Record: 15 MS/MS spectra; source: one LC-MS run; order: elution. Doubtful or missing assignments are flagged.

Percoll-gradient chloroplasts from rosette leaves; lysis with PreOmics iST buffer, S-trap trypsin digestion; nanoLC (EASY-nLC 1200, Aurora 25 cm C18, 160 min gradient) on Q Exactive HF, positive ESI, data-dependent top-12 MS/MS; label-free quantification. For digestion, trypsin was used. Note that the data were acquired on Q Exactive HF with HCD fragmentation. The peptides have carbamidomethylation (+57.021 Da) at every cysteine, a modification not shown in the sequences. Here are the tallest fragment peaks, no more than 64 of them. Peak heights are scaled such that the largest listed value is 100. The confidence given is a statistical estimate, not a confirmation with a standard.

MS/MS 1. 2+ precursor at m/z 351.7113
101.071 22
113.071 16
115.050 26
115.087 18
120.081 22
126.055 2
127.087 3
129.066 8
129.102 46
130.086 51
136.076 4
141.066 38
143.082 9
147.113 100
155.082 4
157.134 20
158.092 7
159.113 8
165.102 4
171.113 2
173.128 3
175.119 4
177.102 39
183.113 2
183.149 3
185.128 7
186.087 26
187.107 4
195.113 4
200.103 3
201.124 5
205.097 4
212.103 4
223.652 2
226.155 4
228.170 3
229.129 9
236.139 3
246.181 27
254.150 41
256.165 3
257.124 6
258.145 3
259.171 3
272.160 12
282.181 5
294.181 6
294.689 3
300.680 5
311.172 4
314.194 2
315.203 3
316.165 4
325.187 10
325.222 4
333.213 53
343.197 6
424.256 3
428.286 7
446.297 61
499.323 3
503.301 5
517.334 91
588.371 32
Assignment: GGAALSVK
P(correct): 0.99
Lower-ranked matches: n/a
Mass error: +1.2 ppm
Share of listed intensity explained: 78%
Ions assigned: {"internal GA-CO": 101.071, "b(2)+": 115.050, "internal AA-CO": 115.087, "internal GA": 129.066, "y(1)-H2O+": 129.102, "y(1)-NH3+": 130.086, "internal AA": 143.082, "y(1)+": 147.113, "internal AL-CO": 157.134, "a(3)+": 158.092, "internal SV-CO": 159.113, "internal LS-CO": 173.128, "internal LS-H2O": 183.113, "internal AL": 185.128, "b(3)+": 186.087, "internal SV": 187.107, "internal GAA": 200.103, "internal LS": 201.124, "y(4)++": 223.652, "y(2)-H2O+": 228.170, "a(4)+": 229.129, "y(2)+": 246.181, "internal ALS-H2O": 254.150, "internal AAL": 256.165, "b(4)+": 257.124, "y(5)++": 259.171, "internal ALS": 272.160, "y(6)++": 294.689, "y(7)-H2O++": 314.194, "y(3)-H2O+": 315.203, "y(3)+": 333.213, "p-NH3++": 343.197, "y(4)-H2O+": 428.286, "y(4)+": 446.297, "y(5)-H2O+": 499.323, "y(5)+": 517.334, "y(6)+": 588.371}

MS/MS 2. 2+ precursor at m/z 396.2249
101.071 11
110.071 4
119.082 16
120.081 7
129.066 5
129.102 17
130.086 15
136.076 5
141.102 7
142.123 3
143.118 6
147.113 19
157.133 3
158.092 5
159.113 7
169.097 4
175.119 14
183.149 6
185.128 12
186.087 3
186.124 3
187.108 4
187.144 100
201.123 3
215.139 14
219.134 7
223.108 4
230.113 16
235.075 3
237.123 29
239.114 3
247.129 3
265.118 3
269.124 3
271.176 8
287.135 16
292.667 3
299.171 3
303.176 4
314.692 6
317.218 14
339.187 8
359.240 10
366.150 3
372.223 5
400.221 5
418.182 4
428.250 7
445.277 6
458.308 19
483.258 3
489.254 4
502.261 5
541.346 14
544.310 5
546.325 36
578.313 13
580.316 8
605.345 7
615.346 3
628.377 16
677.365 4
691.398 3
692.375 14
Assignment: VSM[Oxidation]VAIR
P(correct): 0.99
Lower-ranked matches: n/a
Mass error: -2.4 ppm
Share of listed intensity explained: 20%
Ions assigned: {"y(1)-NH3+": 158.092, "a(2)+": 159.113, "b(2)-H2O+": 169.097, "y(1)+": 175.119, "b(2)+": 187.108, "y(2)-NH3+": 271.176, "y(5)++": 303.176, "y(3)+": 359.240, "y(4)+": 458.308, "y(5)-CH4SO+": 541.346, "y(5)+": 605.345, "y(6)-CH4SO+": 628.377, "y(6)+": 692.375}

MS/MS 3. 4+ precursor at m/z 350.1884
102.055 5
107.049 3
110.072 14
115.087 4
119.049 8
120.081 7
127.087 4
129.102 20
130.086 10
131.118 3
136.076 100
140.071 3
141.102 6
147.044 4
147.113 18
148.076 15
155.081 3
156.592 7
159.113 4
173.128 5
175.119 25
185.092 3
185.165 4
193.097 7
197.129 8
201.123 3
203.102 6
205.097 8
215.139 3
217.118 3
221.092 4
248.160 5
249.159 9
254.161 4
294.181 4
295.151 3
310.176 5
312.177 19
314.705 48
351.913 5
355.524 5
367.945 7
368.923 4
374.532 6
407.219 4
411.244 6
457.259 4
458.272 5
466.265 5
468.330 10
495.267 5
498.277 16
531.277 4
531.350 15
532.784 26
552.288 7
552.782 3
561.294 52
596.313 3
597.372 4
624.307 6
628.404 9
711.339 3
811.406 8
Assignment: IYGPRPSESVHR
P(correct): 0.99
Lower-ranked matches: n/a
Mass error: +2.4 ppm
Share of listed intensity explained: 53%
Ions assigned: {"immonium E": 102.055, "immonium H": 110.072, "internal GP-CO": 127.087, "immonium Y": 136.076, "internal GP": 155.081, "y(2)++": 156.592, "y(1)+": 175.119, "internal PS": 185.092, "internal YG-CO": 193.097, "internal YG": 221.092, "a(2)+": 249.159, "internal PR": 254.161, "y(2)-NH3+": 295.151, "y(2)+": 312.177, "y(9)+++": 355.524, "y(10)+++": 374.532, "y(3)+": 411.244, "y(4)+": 498.277, "y(9)++": 532.784, "y(10)-H2O++": 552.288, "y(10)-NH3++": 552.782, "y(10)++": 561.294, "y(7)+": 811.406}

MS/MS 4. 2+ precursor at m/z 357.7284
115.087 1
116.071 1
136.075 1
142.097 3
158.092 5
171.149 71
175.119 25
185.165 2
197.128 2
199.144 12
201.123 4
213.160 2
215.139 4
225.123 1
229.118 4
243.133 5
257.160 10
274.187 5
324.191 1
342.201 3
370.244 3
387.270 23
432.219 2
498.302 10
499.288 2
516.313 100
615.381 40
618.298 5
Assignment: VVAAIGGK
P(correct): 0.80
Lower-ranked matches: n/a
Ions assigned: {"a(2)+": 171.149, "b(2)+": 199.144, "y(6)-NH3+": 499.288, "y(6)+": 516.313, "y(7)+": 615.381}

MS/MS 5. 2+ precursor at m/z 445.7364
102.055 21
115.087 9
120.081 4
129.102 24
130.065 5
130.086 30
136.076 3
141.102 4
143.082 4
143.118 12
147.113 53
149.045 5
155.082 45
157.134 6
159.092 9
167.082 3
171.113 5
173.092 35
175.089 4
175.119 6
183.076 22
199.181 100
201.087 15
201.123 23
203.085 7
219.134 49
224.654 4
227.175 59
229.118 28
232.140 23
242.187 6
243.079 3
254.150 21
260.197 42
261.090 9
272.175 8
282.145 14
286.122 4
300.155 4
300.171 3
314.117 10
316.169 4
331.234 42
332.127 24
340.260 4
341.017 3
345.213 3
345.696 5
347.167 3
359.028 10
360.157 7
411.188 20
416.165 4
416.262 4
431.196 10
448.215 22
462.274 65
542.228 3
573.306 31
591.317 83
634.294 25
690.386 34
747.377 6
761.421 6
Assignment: EAVEMALK
P(correct): 0.99
Lower-ranked matches: n/a
Mass error: +0.4 ppm
Share of listed intensity explained: 60%
Ions assigned: {"a(1)+": 102.055, "y(1)-H2O+": 129.102, "y(1)-NH3+": 130.086, "internal AV-CO": 143.118, "y(1)+": 147.113, "internal AV": 171.113, "a(2)+": 173.092, "internal MA-CO": 175.089, "b(2)-H2O+": 183.076, "b(2)+": 201.087, "internal VE-CO": 201.123, "internal MA": 203.085, "internal VE": 229.118, "y(2)-H2O+": 242.187, "internal EM-H2O": 243.079, "y(2)+": 260.197, "internal EM": 261.090, "b(3)-H2O+": 282.145, "b(3)+": 300.155, "internal EMA-H2O": 314.117, "internal MAL": 316.169, "y(3)+": 331.234, "internal EMA": 332.127, "y(6)++": 345.696, "internal VEM": 360.157, "b(4)-H2O+": 411.188, "internal AVEM": 431.196, "y(4)+": 462.274, "b(5)-H2O+": 542.228, "y(5)-H2O+": 573.306, "y(5)+": 591.317, "y(6)+": 690.386, "y(7)+": 761.421}

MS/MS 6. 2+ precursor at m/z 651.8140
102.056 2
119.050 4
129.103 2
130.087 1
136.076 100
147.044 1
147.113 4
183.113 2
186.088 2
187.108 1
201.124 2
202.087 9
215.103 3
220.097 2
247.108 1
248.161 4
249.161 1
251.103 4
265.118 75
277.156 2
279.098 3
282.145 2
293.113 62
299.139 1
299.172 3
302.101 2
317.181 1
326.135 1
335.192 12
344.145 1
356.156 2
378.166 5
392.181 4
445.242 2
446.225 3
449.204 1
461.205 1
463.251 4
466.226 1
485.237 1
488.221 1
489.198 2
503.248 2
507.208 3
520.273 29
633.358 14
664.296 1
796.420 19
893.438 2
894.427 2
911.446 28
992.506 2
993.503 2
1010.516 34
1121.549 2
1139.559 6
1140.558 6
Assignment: YEVDYLGQSTK
P(correct): 0.99
Lower-ranked matches: n/a
Mass error: -0.4 ppm
Share of listed intensity explained: 93%
Ions assigned: {"immonium E": 102.056, "y(1)-H2O+": 129.103, "y(1)-NH3+": 130.087, "immonium Y": 136.076, "y(1)+": 147.113, "internal GQ": 186.088, "internal VD-CO": 187.108, "internal VD": 215.103, "y(2)+": 248.161, "internal YL-CO": 249.161, "internal DY-CO": 251.103, "a(2)+": 265.118, "internal YL": 277.156, "internal DY": 279.098, "b(2)+": 293.113, "internal LGQ": 299.172, "y(6)++": 317.181, "internal EVD-H2O": 326.135, "y(3)+": 335.192, "internal EVD": 344.145, "internal VDY": 378.166, "b(3)+": 392.181, "y(4)-H2O+": 445.242, "y(4)-NH3+": 446.225, "internal DYLG": 449.204, "y(4)+": 463.251, "b(4)-H2O+": 489.198, "y(5)-NH3+": 503.248, "b(4)+": 507.208, "y(5)+": 520.273, "y(6)+": 633.358, "y(7)+": 796.420, "y(8)-H2O+": 893.438, "y(8)-NH3+": 894.427, "y(8)+": 911.446, "y(9)-H2O+": 992.506, "y(9)-H2O+ 13C": 993.503, "y(9)+": 1010.516, "y(10)-H2O+": 1121.549, "y(10)+": 1139.559, "y(10)+ 13C": 1140.558}

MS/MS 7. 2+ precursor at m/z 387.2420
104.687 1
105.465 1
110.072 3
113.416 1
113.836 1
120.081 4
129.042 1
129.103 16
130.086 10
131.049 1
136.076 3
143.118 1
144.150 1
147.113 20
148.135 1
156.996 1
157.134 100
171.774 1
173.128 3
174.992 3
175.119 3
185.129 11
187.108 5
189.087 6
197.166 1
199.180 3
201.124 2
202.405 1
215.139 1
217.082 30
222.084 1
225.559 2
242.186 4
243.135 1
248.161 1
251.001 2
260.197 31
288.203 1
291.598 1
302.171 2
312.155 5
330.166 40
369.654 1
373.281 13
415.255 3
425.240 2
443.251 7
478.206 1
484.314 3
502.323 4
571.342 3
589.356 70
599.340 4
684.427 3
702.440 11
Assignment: ALSEILK
P(correct): 0.98
Lower-ranked matches: n/a
Mass error: -0.0 ppm
Share of listed intensity explained: 87%
Ions assigned: {"y(1)-H2O+": 129.103, "y(1)-NH3+": 130.086, "y(1)+": 147.113, "a(2)+": 157.134, "internal LS-CO": 173.128, "b(2)+": 185.129, "internal SE-CO": 189.087, "internal LS": 201.124, "internal EI-CO": 215.139, "internal SE": 217.082, "y(2)-H2O+": 242.186, "internal EI": 243.135, "y(2)+": 260.197, "internal LSE-H2O": 312.155, "internal LSE": 330.166, "y(3)+": 373.281, "internal LSEI": 443.251, "y(4)-H2O+": 484.314, "y(4)+": 502.323, "y(5)-H2O+": 571.342, "y(5)+": 589.356, "y(6)-H2O+": 684.427, "y(6)+": 702.440}

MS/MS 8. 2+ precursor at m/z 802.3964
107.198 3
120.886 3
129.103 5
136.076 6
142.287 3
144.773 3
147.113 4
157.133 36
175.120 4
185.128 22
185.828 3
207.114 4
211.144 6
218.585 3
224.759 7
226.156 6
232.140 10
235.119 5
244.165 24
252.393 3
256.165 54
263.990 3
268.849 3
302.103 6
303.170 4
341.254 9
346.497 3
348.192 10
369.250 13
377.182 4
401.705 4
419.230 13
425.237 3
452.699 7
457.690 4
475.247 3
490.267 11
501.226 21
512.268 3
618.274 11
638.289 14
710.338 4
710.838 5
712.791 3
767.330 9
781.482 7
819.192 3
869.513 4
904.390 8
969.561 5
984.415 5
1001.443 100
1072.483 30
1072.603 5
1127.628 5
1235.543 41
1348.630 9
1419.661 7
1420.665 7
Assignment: AIAIYAPHEGGYEGR
P(correct): 0.99
Lower-ranked matches: n/a
Mass error: -0.5 ppm
Share of listed intensity explained: 74%
Ions assigned: {"immonium Y": 136.076, "a(2)+": 157.133, "y(1)+": 175.120, "b(2)+": 185.128, "y(2)+": 232.140, "internal PH": 235.119, "b(3)+": 256.165, "a(4)+": 341.254, "internal AIY": 348.192, "b(4)+": 369.250, "b(8)++": 419.230, "y(8)++": 452.699, "y(9)++": 501.226, "b(10)++": 512.268, "y(11)++": 618.274, "y(6)+": 638.289, "y(13)++": 710.338, "y(13)++ 13C": 710.838, "y(7)+": 767.330, "y(8)+": 904.390, "y(9)-NH3+": 984.415, "y(9)+": 1001.443, "y(10)+": 1072.483, "y(11)+": 1235.543, "y(12)+": 1348.630, "y(13)+": 1419.661, "y(13)+ 13C": 1420.665}

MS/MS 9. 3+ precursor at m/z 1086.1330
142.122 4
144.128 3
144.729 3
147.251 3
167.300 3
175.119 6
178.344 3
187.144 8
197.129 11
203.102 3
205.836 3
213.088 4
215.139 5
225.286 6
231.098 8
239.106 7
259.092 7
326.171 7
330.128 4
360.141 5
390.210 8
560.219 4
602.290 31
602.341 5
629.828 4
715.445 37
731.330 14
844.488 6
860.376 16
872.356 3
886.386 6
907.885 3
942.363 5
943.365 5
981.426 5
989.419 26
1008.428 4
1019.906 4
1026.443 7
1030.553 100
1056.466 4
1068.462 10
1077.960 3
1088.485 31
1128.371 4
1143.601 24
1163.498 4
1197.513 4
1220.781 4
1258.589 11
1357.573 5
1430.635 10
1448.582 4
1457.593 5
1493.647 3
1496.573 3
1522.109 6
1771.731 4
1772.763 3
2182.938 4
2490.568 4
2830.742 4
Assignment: ITEEAEEETMNHAPEDGDGIVEEEPDNTR
P(correct): 0.90
Lower-ranked matches: n/a
Mass error: +4.2 ppm
Share of listed intensity explained: 38%
Ions assigned: {"y(1)+": 175.119, "a(2)+": 187.144, "b(2)-H2O+": 197.129, "b(2)+": 215.139, "b(3)-H2O+": 326.171, "internal EEA": 330.128, "internal TEE": 360.141, "y(3)+": 390.210, "y(5)+": 602.290, "y(6)+": 731.330, "y(7)+": 860.376, "y(16)++": 886.386, "y(18)-H2O++": 981.426, "y(8)+": 989.419, "y(9)+": 1088.485, "y(11)+": 1258.589, "y(13)+": 1430.635, "y(26)-NH3++": 1448.582}

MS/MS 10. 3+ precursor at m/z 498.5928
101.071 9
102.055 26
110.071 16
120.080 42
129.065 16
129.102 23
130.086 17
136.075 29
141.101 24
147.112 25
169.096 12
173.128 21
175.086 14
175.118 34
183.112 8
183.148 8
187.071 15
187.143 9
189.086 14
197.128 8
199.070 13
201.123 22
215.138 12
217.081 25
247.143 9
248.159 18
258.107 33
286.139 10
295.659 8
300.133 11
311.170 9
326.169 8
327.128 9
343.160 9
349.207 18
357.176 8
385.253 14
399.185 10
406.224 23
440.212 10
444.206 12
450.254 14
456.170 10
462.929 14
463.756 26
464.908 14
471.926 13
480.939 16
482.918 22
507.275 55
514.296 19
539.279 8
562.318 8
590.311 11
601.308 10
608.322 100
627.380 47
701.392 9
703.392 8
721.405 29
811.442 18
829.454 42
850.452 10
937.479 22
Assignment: AGEVSISEITGTTTK
P(correct): 0.99
Lower-ranked matches: n/a
Mass error: -3.7 ppm
Share of listed intensity explained: 40%
Ions assigned: {"a(2)+": 101.071, "immonium E": 102.055, "b(2)+": 129.065, "y(1)-H2O+": 129.102, "y(1)-NH3+": 130.086, "y(1)+": 147.112, "y(2)+": 248.159, "b(3)+": 258.107, "internal GEV": 286.139, "y(6)-H2O++": 295.659, "y(3)+": 349.207, "b(4)+": 357.176, "b(5)+": 444.206, "y(4)+": 450.254, "y(5)+": 507.275, "b(6)-H2O+": 539.279, "y(6)-H2O+": 590.311, "y(6)+": 608.322, "y(7)-H2O+": 703.392, "y(7)+": 721.405, "y(8)+": 850.452, "y(9)+": 937.479}

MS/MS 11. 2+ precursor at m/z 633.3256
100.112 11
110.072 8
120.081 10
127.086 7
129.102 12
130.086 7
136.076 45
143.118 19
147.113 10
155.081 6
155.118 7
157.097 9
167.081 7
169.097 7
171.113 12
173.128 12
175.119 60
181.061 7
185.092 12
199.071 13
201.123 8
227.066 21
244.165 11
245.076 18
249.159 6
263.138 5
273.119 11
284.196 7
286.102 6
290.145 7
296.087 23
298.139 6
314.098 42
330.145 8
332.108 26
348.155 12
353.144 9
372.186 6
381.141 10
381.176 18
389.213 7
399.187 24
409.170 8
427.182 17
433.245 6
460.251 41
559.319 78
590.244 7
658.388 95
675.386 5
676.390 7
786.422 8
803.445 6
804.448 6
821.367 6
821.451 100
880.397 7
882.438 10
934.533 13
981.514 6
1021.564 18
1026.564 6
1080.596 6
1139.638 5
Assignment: EDSLYVVAVDR
P(correct): 0.90
Lower-ranked matches: n/a
Mass error: +5.3 ppm
Share of listed intensity explained: 66%
Ions assigned: {"immonium Y": 136.076, "internal VA-CO": 143.118, "internal VA": 171.113, "internal SL-CO": 173.128, "y(1)+": 175.119, "internal SL": 201.123, "b(2)-H2O+": 227.066, "b(2)+": 245.076, "internal YV": 263.138, "y(2)-NH3+": 273.119, "y(2)+": 290.145, "b(3)-H2O+": 314.098, "b(3)+": 332.108, "y(3)-NH3+": 372.186, "y(3)+": 389.213, "b(4)-H2O+": 427.182, "internal YVVA": 433.245, "y(4)+": 460.251, "y(5)+": 559.319, "b(5)-H2O+": 590.244, "y(6)+": 658.388, "y(7)-H2O+": 803.445, "y(7)-H2O+ 13C": 804.448, "y(7)+": 821.451, "y(8)+": 934.533, "y(9)+": 1021.564}

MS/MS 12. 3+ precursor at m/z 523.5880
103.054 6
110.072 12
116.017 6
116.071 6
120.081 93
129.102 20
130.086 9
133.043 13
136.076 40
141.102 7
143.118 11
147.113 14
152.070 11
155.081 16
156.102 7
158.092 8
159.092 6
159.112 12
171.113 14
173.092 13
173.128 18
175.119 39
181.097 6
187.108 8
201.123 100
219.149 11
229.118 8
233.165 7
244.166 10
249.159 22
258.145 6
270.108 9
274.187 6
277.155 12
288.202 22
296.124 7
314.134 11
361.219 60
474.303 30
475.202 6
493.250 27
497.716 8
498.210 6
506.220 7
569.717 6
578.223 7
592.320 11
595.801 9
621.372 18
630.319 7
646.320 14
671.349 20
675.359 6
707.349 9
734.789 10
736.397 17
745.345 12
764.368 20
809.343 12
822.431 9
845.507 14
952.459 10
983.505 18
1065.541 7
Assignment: YSQNVNVGDVFNGR
P(correct): 0.90
Lower-ranked matches: n/a
Mass error: +2.7 ppm
Share of listed intensity explained: 25%
Ions assigned: {"immonium F": 120.081, "immonium Y": 136.076, "y(1)-NH3+": 158.092, "y(1)+": 175.119, "y(4)+": 493.250, "y(5)+": 592.320, "y(11)++": 595.801, "y(6)+": 707.349, "y(7)+": 764.368}

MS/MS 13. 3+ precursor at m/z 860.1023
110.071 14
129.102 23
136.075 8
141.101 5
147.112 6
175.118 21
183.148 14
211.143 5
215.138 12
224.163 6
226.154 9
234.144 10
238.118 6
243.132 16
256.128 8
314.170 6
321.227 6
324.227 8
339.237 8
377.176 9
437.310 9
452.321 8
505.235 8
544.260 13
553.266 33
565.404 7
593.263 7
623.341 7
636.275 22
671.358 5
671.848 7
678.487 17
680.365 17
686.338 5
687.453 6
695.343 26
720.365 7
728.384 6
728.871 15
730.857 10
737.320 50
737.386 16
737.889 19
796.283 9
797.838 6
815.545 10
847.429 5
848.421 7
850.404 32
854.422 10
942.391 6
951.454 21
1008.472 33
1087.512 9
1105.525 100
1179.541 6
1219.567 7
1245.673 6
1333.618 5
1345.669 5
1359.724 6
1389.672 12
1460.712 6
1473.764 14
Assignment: KPILLIHGEEDNNPGTLTMQSDR
P(correct): 0.99
Lower-ranked matches: n/a
Mass error: -0.2 ppm
Share of listed intensity explained: 77%
Ions assigned: {"immonium H": 110.071, "y(1)+": 175.118, "internal PI-CO": 183.148, "internal PI": 211.143, "internal TL": 215.138, "b(2)+": 226.154, "internal PGT-H2O": 238.118, "internal PGT": 256.128, "b(3)-H2O+": 321.227, "internal PIL": 324.227, "b(3)+": 339.237, "y(3)+": 377.176, "internal PILL": 437.310, "b(4)+": 452.321, "y(4)+": 505.235, "y(10)-H2O++": 544.260, "y(10)++": 553.266, "b(5)+": 565.404, "b(11)++": 623.341, "y(5)+": 636.275, "b(12)-H2O++": 671.358, "b(12)-NH3++": 671.848, "b(6)+": 678.487, "b(12)++": 680.365, "internal PILLIH": 687.453, "b(13)-H2O++": 728.384, "b(13)-NH3++": 728.871, "y(6)+": 737.320, "b(13)++": 737.386, "b(13)++ 13C": 737.889, "b(7)+": 815.545, "y(7)+": 850.404, "p-NH3+++": 854.422, "y(17)-NH3++": 942.391, "y(8)+": 951.454, "y(9)+": 1008.472, "y(10)-H2O+": 1087.512, "y(10)+": 1105.525, "y(11)+": 1219.567, "b(11)+": 1245.673, "y(12)+": 1333.618, "b(12)+": 1359.724, "b(13)+": 1473.764}

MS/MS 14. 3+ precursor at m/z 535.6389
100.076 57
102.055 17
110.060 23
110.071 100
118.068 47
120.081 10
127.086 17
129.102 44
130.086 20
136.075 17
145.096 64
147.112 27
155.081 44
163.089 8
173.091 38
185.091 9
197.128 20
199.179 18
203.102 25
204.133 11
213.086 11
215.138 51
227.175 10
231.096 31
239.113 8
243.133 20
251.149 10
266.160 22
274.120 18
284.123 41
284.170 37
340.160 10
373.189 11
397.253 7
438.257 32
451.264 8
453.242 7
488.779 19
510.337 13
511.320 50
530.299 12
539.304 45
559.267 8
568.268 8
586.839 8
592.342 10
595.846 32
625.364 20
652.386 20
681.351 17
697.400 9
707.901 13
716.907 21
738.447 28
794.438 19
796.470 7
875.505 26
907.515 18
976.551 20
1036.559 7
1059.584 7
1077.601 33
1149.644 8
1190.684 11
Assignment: ATEIITTHIDILHK
P(correct): 0.99
Lower-ranked matches: n/a
Mass error: +0.9 ppm
Share of listed intensity explained: 73%
Ions assigned: {"immonium E": 102.055, "immonium H": 110.071, "y(1)-H2O+": 129.102, "y(1)-NH3+": 130.086, "a(2)+": 145.096, "y(1)+": 147.112, "b(2)-H2O+": 155.081, "b(2)+": 173.091, "internal TT-H2O": 185.091, "internal IT-H2O": 197.128, "internal II-CO": 199.179, "internal TT": 203.102, "internal TE-H2O": 213.086, "internal IT": 215.138, "internal II": 227.175, "internal TE": 231.096, "internal TH": 239.113, "internal EI": 243.133, "internal HI": 251.149, "y(2)-H2O+": 266.160, "b(3)-H2O+": 284.123, "y(2)+": 284.170, "internal TTH": 340.160, "y(3)+": 397.253, "y(7)++": 438.257, "internal ITTH": 453.242, "y(8)++": 488.779, "y(4)+": 510.337, "y(9)-H2O++": 530.299, "y(9)++": 539.304, "y(10)-H2O++": 586.839, "y(10)++": 595.846, "y(5)+": 625.364, "y(11)++": 652.386, "y(12)-H2O++": 707.901, "y(12)++": 716.907, "y(6)+": 738.447, "y(7)+": 875.505, "y(8)+": 976.551, "y(9)-H2O+": 1059.584, "y(9)+": 1077.601, "y(10)+": 1190.684}

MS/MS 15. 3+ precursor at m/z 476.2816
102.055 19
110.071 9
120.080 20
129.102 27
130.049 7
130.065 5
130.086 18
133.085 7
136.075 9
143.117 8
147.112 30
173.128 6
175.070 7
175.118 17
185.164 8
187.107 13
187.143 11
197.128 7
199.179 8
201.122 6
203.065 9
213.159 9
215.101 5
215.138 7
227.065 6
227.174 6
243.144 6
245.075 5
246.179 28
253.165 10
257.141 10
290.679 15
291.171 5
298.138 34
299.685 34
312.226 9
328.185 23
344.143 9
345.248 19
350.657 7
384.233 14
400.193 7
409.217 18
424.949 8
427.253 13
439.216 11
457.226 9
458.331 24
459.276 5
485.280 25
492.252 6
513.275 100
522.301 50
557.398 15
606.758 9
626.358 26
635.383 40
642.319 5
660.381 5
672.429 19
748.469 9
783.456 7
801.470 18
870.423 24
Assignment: IRNELEDVLVVK
P(correct): 0.99
Lower-ranked matches: n/a
Mass error: +2.7 ppm
Share of listed intensity explained: 63%
Ions assigned: {"immonium E": 102.055, "y(1)-H2O+": 129.102, "y(1)-NH3+": 130.086, "y(1)+": 147.112, "y(3)++": 173.128, "internal VL-CO": 185.164, "internal DV-CO": 187.107, "internal VL": 213.159, "internal DV": 215.101, "internal ED-H2O": 227.065, "internal ED": 245.075, "y(2)+": 246.179, "b(2)-NH3+": 253.165, "b(4)++": 257.141, "internal VLV": 312.226, "internal DVL": 328.185, "internal EDV": 344.143, "y(3)+": 345.248, "b(3)+": 384.233, "internal RNE": 400.193, "internal DVLV": 427.253, "internal LEDV": 457.226, "y(4)+": 458.331, "a(4)+": 485.280, "b(4)+": 513.275, "y(9)++": 522.301, "y(5)+": 557.398, "b(5)+": 626.358, "y(6)+": 672.429, "y(7)-H2O+": 783.456, "y(7)+": 801.470, "b(7)+": 870.423}